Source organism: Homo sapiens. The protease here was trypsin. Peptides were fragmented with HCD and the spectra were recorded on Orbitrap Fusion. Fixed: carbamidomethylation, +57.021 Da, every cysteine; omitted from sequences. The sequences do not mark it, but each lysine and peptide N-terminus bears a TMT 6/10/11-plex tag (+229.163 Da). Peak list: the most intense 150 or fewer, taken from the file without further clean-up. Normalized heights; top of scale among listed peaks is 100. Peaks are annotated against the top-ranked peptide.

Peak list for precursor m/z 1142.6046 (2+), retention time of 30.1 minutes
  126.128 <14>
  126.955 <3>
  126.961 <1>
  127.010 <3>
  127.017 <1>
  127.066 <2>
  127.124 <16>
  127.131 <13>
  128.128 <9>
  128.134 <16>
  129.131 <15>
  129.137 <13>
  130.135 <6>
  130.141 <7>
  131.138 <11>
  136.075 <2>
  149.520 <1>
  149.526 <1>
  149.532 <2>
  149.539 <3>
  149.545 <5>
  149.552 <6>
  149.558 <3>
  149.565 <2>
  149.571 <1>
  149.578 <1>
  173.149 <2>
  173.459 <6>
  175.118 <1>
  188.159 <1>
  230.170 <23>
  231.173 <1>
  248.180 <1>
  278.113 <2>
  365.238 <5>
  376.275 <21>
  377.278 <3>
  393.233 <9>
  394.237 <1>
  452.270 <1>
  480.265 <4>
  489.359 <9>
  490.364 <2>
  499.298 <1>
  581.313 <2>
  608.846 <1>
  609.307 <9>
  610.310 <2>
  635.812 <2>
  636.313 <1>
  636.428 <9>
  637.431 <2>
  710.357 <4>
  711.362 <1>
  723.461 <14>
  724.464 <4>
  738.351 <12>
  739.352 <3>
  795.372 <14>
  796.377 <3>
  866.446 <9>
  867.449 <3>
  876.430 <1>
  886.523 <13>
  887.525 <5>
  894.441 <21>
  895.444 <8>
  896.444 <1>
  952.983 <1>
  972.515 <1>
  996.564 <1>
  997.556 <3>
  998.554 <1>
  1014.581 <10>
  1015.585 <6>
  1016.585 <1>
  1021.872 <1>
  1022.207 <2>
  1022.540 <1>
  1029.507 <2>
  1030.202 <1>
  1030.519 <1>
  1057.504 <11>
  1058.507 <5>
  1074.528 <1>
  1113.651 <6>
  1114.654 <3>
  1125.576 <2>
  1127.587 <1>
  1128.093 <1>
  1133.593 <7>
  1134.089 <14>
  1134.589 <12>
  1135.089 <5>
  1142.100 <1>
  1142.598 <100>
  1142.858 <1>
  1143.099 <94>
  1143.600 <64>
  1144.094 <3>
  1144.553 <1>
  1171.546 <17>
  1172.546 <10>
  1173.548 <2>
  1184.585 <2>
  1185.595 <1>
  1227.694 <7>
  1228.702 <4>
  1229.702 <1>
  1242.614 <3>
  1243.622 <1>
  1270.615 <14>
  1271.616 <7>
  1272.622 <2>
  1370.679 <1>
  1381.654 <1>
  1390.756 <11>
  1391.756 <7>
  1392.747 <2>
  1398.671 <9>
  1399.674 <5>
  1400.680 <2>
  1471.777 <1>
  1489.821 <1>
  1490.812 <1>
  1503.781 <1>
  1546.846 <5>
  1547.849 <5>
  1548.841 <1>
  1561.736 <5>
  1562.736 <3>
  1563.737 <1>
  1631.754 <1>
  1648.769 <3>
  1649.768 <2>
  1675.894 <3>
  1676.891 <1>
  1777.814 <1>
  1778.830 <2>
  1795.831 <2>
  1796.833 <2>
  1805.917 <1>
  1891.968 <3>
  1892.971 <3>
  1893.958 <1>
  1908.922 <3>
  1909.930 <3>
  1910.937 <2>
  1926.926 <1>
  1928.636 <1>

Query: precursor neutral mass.
From (m/z − 1.00728) × 2 we get 2283.195 Da.

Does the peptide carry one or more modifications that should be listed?
Nope.

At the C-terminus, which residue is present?
K (lysine).

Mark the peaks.
376.28 (y1), 489.36 (y2), 636.43 (y3), 723.46 (y4), 886.52 (y5), 1014.58 (y6), 1113.65 (y7), 1227.69 (y8), 1390.76 (y9), 1489.82 (y10), 1546.85 (y11), 1675.89 (y12), 1891.97 (y14), 393.23 (b1), 480.27 (b2), 609.31 (b3), 738.35 (b4), 795.37 (b5), 894.44 (b6), 1057.50 (b7), 1171.55 (b8), 1270.62 (b9), 1398.67 (b10), 1561.74 (b11), 1648.77 (b12), 1795.83 (b13), 1908.92 (b14), 996.56 (y6-18), 997.56 (y6-17), 876.43 (b6-18), 1381.65 (b10-17), 1631.75 (b12-17), 1777.81 (b13-18), 365.24 (a1), 452.27 (a2), 581.31 (a3), 710.36 (a4), 866.45 (a6), 1029.51 (a7), 1242.61 (a9), 1370.68 (a10), 1133.59 (precursor-18(2+)), 1134.09 (precursor-17(2+)), 1142.60 (precursor(2+)), 278.11 (internal YN), 136.08 (immonium Y), 230.17 (tag ion), 126.13 (tag reporter), 127.12 (tag reporter), 127.13 (tag reporter), 128.13 (tag reporter), 128.13 (tag reporter), 129.13 (tag reporter), 129.14 (tag reporter), 130.14 (tag reporter), 130.14 (tag reporter), 131.14 (tag reporter), 231.17 (tag ion isotope), 377.28 (y1 isotope), 394.24 (b1 isotope), 490.36 (y2 isotope), 610.31 (b3 isotope), 637.43 (y3 isotope), 711.36 (a4 isotope), 724.46 (y4 isotope), 739.35 (b4 isotope), 796.38 (b5 isotope), 867.45 (a6 isotope), 887.53 (y5 isotope), 895.44 (b6 isotope), 896.44 (b6 2nd isotope), 998.55 (y6-17 isotope), 1015.59 (y6 isotope), 1016.59 (y6 2nd isotope), 1030.52 (a7 isotope), 1058.51 (b7 isotope), 1114.65 (y7 isotope), 1134.59 (precursor-17(2+) isotope), 1135.09 (precursor-17(2+) 2nd isotope), 1143.10 (precursor(2+) isotope), 1143.60 (precursor(2+) 2nd isotope), 1144.09 (precursor(2+) 3rd isotope), 1172.55 (b8 isotope), 1173.55 (b8 2nd isotope), 1228.70 (y8 isotope), 1229.70 (y8 2nd isotope), 1243.62 (a9 isotope), 1271.62 (b9 isotope), 1272.62 (b9 2nd isotope), 1391.76 (y9 isotope), 1392.75 (y9 2nd isotope), 1399.67 (b10 isotope), 1400.68 (b10 2nd isotope), 1490.81 (y10 isotope), 1547.85 (y11 isotope), 1548.84 (y11 2nd isotope), 1562.74 (b11 isotope), 1563.74 (b11 2nd isotope), 1649.77 (b12 isotope), 1676.89 (y12 isotope), 1778.83 (b13-18 isotope), 1796.83 (b13 isotope), 1892.97 (y14 isotope), 1909.93 (b14 isotope), 1910.94 (b14 2nd isotope)

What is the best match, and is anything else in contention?
YSEEGVYNVQYSFIK (prob. 99%)

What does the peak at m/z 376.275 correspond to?
That peak, m/z 376.275, is y1: the last residue (K), charge 1+.

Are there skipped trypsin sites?
Zero.

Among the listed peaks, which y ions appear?
y1, y2, y3, y4, y5, y6, y7, y8, y9, y10, y11, y12 and y14.

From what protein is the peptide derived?
Palmitoyl-protein thioesterase ABHD10, mitochondrial (ABHD10, Q9NUJ1), residues 209 to 223.